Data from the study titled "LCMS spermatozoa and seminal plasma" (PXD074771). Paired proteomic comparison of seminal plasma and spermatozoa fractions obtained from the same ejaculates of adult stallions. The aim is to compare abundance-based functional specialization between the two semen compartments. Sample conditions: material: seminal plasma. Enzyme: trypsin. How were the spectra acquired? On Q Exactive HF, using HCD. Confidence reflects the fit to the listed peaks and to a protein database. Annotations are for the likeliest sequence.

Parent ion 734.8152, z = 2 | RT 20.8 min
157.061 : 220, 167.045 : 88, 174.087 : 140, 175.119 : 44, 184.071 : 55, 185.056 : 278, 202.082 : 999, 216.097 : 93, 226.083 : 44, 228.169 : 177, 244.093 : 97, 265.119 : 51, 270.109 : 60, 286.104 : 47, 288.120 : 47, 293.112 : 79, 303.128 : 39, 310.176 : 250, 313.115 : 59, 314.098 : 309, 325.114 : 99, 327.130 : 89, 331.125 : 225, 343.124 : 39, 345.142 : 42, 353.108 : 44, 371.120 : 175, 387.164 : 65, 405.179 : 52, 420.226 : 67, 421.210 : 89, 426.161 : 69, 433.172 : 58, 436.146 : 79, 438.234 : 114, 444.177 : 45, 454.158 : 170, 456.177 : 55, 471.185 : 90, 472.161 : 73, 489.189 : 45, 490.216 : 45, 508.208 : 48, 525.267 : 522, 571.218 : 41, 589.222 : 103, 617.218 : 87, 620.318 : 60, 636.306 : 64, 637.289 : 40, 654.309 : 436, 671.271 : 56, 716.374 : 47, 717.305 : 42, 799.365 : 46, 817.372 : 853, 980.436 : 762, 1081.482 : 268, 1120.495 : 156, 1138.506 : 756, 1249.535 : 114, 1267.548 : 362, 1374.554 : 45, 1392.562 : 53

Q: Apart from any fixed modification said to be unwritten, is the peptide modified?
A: None.

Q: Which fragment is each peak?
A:
174.087  a2
184.071  b2-H2O
185.056  b2-NH3
202.082  b2
216.097  int(SQ)
226.083  int(NE-H2O)
244.093  int(NE)
265.119  int(TY)
270.109  int(EGT-H2O)
288.120  int(EGT)
293.112  int(YE)
303.128  a3
310.176  y2
313.115  b3-H2O
314.098  b3-NH3
327.130  int(ESQ-H2O)
331.125  b3
345.142  int(ESQ)
371.120  b4-NH3
420.226  y3-H2O
421.210  y3-NH3
438.234  y3
456.177  int(YYE)
471.185  b5-H2O
489.189  b5
525.267  y4
637.289  y5-NH3
654.309  y5
799.365  y6-H2O
817.372  y6
980.436  y7
1081.482  y8
1120.495  y9-H2O
1138.506  y9
1249.535  y10-H2O
1267.548  y10

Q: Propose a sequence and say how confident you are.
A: SNEGTYYESQYK
Confidence: 99%

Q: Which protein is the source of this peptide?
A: Ceruloplasmin (CP, F6PQ46), residues 484 to 495.

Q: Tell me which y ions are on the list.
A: y2, y3, y4, y5, y6, y7, y8, y9 and y10.